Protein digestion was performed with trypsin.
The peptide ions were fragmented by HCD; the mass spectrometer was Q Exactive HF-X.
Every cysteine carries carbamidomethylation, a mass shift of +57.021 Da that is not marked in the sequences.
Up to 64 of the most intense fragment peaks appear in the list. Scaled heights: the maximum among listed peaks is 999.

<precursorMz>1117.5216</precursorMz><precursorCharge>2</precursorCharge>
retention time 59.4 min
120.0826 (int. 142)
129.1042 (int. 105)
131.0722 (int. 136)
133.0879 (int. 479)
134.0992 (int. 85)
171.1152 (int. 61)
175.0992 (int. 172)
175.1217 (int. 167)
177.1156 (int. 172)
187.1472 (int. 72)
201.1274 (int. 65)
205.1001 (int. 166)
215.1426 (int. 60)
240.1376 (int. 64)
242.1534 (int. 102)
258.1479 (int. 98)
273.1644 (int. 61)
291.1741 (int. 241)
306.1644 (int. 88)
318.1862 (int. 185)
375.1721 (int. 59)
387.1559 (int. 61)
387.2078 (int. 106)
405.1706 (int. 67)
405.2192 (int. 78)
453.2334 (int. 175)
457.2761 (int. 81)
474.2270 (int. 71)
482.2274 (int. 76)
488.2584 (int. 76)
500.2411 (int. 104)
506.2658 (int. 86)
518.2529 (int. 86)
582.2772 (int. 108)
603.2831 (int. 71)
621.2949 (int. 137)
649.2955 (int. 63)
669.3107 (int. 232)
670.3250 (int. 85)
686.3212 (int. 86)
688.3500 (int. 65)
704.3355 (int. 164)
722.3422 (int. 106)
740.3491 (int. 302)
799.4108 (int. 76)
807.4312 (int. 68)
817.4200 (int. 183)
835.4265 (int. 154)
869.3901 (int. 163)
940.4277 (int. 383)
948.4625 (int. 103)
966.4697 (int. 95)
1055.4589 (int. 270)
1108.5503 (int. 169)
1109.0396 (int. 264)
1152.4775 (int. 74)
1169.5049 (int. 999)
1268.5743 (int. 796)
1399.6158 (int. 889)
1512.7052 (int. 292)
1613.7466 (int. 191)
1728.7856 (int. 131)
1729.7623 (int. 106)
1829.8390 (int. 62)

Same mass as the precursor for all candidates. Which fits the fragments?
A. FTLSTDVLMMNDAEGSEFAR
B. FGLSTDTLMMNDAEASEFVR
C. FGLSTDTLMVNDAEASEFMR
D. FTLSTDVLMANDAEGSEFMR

FGLSTDTLMVNDAEASEFMR, candidate C. Count the b and y ions that match: 1 for A, 15 for B, 24 for C and 5 for D.

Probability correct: 0.99
Ions assigned: 1169.5049 = y10, 1399.6158 = y12, 1268.5743 = y11, 940.4277 = y8, 740.3491 = y6, 1512.7052 = y13, 1055.4589 = y9, 669.3107 = y5, 1613.7466 = y14, 318.1862 = b3, 817.4200 = b8-H2O, 453.2334 = y3, 175.1217 = y1, 205.1001 = b2, 704.3355 = b7-H2O, 869.3901 = y7, 835.4265 = b8, 120.0826 = immonium F, 621.2949 = b6, 1728.7856 = y15, 582.2772 = y4, 722.3422 = b7, 387.2078 = b4-H2O, 948.4625 = b9-H2O, 258.1479 = internal GLS, 966.4697 = b9, 306.1644 = y2, 506.2658 = b5, 405.2192 = b4, 488.2584 = b5-H2O, 1152.4775 = y10-NH3, 187.1472 = internal TL-CO, 603.2831 = b6-H2O, 807.4312 = a8, 201.1274 = internal LS, 240.1376 = internal GLS-H2O, 1829.8390 = y16, 171.1152 = internal GL, 387.1559 = internal DAEA, 215.1426 = internal TL